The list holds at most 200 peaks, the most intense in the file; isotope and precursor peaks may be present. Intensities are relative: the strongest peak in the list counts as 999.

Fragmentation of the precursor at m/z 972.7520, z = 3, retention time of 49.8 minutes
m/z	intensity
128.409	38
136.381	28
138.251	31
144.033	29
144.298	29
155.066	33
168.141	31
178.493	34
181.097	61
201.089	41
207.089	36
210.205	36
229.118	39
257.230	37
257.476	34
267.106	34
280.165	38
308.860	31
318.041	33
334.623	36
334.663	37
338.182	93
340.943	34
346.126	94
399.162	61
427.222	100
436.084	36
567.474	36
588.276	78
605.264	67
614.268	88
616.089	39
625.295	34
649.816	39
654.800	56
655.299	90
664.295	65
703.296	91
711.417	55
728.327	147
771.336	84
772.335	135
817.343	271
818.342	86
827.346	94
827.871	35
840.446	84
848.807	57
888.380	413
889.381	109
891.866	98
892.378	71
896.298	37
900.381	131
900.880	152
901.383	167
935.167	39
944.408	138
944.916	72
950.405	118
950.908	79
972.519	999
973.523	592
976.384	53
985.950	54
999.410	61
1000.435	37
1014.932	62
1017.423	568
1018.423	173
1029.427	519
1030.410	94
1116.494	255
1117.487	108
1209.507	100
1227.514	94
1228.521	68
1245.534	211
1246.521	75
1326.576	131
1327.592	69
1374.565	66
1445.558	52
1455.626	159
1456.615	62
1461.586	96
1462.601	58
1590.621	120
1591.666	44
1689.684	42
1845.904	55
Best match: NYHENLEEPTVESEEVEANDSYYR (prob. 99%)
Formula: C124H178N32O50
Calculated mass: 2915.2370 Da
Share of listed intensity explained: 56%
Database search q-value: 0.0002
Protein match: Beta-catenin-like protein 1 homolog (ctnnbl1, Q9UUK1)
Location: 523-546
Measured neutral mass: 2915.234 Da
Marked peaks: internal-VE at 229.12; internal-HE at 267.11; y2 at 338.18; y4 at 588.28; b10-H2O++ at 605.26; b10++ at 614.27; b11-H2O++ at 654.80; b11-NH3++ at 655.30; y5 at 703.30; b12++ at 728.33; b6 at 771.34; y6 at 817.34; y6 iso1 at 818.34; b14-H2O++ at 827.35; y7 at 888.38; y7 iso1 at 889.38; b15-H2O++ at 891.87; b7 at 900.38; y16++ at 944.41; y16++ iso1 at 944.92; b16++ at 950.41; b16++ iso1 at 950.91; y8-H2O at 999.41; y17-NH3++ at 1000.44; b17++ at 1014.93; y8 at 1017.42; y8 iso1 at 1018.42; b8 at 1029.43; y9 at 1116.49; y9 iso1 at 1117.49; b10-H2O at 1209.51; b10 at 1227.51; b10 iso1 at 1228.52; y10 at 1245.53; b11 at 1326.58; y11 at 1374.57; b12 at 1455.63; y12 at 1461.59; y12 iso1 at 1462.60; y13 at 1590.62; y14 at 1689.68

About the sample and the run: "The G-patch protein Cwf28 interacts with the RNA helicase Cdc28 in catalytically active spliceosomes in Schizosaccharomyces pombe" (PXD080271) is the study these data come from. The sample was sourced from Schizosaccharomyces pombe. Sample conditions: strain: h- cwf28-TAP::KanMX4; genotype: Cwf28 C-terminally TAP-tagged; material: tandem affinity purification eluate from cells; treatment: bait: Cwf28-TAP; medium: YE + 5S, 32 °C; extract: tandem affinity purification, tryptic digest. Digest: trypsin. Fragmentation by HCD; spectra measured on LTQ Orbitrap Elite.